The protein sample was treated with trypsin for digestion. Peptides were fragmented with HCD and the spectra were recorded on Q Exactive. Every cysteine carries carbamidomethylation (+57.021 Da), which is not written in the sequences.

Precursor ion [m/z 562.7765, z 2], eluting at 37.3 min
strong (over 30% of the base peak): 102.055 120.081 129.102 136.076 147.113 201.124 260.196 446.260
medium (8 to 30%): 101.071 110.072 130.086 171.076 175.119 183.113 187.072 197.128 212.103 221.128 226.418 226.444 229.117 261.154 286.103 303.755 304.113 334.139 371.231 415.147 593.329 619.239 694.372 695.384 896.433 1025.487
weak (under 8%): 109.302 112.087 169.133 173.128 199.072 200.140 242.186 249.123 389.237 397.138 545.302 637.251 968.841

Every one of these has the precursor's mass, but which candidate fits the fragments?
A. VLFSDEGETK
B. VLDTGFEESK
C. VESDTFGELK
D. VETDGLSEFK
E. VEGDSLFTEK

Choose C, VESDTFGELK. b and y ion matches: 2 for A, 2 for B, 9 for C, 4 for D and 4 for E.

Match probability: 0.99
Marked peaks:
immonium E 102.055
immonium F 120.081
y(1)-H2O 129.102
y(1)-NH3 130.086
y(1) 147.113
int. GE 187.072
a(2) 201.124
int. TF-CO 221.128
b(2) 229.117
y(2)-H2O 242.186
int. TF 249.123
y(2) 260.196
int. SDT-H2O 286.103
int. SDT 304.113
int. FGE 334.139
y(3)-H2O 371.231
y(3) 389.237
y(4) 446.260
y(5) 593.329
y(6) 694.372
y(8) 896.433
y(9) 1025.487